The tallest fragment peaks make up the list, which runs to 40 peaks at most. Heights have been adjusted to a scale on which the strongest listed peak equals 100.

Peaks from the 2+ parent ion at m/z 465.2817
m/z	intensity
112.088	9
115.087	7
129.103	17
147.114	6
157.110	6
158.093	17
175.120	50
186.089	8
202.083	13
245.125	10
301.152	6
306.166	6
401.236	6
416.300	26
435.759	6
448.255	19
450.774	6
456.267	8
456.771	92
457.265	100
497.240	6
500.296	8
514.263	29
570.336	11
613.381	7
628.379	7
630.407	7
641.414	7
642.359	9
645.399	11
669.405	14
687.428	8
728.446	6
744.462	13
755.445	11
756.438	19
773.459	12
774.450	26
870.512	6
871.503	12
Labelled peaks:
175.120  y1+ +R
416.300  y3+ +KI
773.459  y6+ +LED
514.263  b4+
642.359  b5+ +K
755.445  b6+ +I
157.110  y1-H2O+
158.093  y1-NH3+
497.240  b4-NH3+
456.771  parent-NH3++
112.088  imm R-NH3
Assignment: RLEDKIR [55%]; or RELDKLR [35%]
More than one peptide fits the precursor and some of the fragments.
Neutral mass: 928.549 Da

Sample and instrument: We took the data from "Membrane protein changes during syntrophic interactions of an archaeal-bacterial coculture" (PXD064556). Organisms in this study: Nitratidesulfovibrio vulgaris str. Hildenborough and Methanococcus maripaludis S2. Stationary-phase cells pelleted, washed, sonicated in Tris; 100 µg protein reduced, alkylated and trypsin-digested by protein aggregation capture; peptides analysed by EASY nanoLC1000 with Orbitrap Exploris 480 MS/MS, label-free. Recorded for this sample: material: whole cells; medium: CCMA medium, anaerobic, 37 °C; time: stationary phase. Protease used: trypsin. Fragmentation was carried out by HCD, with Orbitrap Exploris 480 as the instrument.